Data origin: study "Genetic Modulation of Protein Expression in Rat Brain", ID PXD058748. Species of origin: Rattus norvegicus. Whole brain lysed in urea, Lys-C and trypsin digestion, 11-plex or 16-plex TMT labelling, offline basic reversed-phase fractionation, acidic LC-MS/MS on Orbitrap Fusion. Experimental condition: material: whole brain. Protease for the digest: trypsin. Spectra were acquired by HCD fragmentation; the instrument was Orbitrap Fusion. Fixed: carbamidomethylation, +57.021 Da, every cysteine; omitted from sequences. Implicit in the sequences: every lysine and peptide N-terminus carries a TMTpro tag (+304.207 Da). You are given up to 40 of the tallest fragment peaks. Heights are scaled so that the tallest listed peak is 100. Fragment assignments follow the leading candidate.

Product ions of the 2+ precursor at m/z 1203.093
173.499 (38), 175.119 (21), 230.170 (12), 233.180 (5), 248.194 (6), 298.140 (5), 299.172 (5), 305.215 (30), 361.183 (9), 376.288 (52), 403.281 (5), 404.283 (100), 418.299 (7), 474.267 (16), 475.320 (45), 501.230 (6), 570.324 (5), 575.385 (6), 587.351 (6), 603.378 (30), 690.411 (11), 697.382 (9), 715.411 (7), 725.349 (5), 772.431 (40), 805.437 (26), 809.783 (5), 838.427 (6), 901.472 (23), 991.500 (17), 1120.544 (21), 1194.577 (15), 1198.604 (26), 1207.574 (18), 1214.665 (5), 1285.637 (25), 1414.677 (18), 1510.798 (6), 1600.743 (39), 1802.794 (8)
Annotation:
175.119,y1
298.140,internal PAE
299.172,internal GQL
305.215,whole tag
361.183,y3
376.288,a1
404.283,b1
474.267,y4
475.320,b2
570.324,y5-NH3
575.385,a3
587.351,y5
603.378,b3
690.411,b4
715.411,y6
772.431,y7
805.437,b5
901.472,y8
991.500,b7
1120.544,b8
1194.577,p-NH3^2
1198.604,y11
1207.574,b9
1285.637,y12
1414.677,y13
1600.743,y15
1802.794,y17
ID: VAQSDGEESPAEEGQLLGER
P(correct): 0.99
Monoisotopic mass: 2404.1679 Da
Share of listed intensity explained: 84%
Cleavages seen: 15 of 19
From protein: Protein transport protein Sec31A (Sec31a, Q9Z2Q1)
Species: Rattus norvegicus
Measured neutral mass: 2404.171 Da